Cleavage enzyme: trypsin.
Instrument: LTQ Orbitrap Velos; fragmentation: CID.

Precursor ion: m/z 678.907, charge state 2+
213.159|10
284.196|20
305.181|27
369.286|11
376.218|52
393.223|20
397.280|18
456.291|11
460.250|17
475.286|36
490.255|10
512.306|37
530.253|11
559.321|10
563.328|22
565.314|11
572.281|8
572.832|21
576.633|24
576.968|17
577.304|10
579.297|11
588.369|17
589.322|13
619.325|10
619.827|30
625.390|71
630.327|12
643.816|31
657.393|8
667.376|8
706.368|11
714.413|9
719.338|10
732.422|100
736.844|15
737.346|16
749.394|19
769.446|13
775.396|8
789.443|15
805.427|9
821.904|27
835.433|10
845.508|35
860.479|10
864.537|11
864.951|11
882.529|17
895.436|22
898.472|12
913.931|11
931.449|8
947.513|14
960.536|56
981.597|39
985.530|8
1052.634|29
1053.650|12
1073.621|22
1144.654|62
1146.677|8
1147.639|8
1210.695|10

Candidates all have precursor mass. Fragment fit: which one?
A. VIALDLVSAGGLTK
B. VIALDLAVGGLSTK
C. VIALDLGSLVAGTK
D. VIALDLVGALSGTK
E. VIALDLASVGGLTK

Option C, VIALDLGSLVAGTK.

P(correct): 99%
Identified fragments: y8+ 732.422, b6+ 625.390, y12+ 1144.654, y10+ 960.536, y4+ 376.218, b10+ 981.597, b5+ 512.306, y5+ 475.286, y9+ 845.508, b11+ 1052.634, y3+ 305.181, y11+ 1073.621, y12++ 572.832, b3+ 284.196, b4+ 397.280, b9+ 882.529, y6+ 588.369, b8+ 769.446, a4+ 369.286, b13+ 1210.695, b2+ 213.159, y8-H2O+ 714.413, y7-H2O+ 657.393